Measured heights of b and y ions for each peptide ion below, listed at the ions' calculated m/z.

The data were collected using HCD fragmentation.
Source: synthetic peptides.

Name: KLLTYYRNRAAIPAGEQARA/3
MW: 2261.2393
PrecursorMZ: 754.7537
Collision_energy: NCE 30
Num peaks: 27
242.186 8 b(2)
355.270 8 b(3)
400.206 33 y(8)^2
445.252 29 y(4)
456.318 4 b(4)
604.849 29 b(9)^2
605.836 8 y(12)^2
631.316 12 y(6)
640.367 12 b(10)^2
662.858 12 y(13)^2
675.886 21 b(11)^2
702.353 12 y(7)
732.428 38 b(12)^2
740.908 8 y(14)^2
799.406 100 y(8)
822.440 4 y(15)^2
844.983 8 b(15)^2
903.972 4 y(16)^2
909.505 50 b(16)^2
912.490 12 y(9)
938.546 4 b(7)
954.495 17 y(17)^2
973.534 12 b(17)^2
983.527 8 y(10)
1009.053 8 b(18)^2
1011.037 12 y(18)^2
1054.564 17 y(11)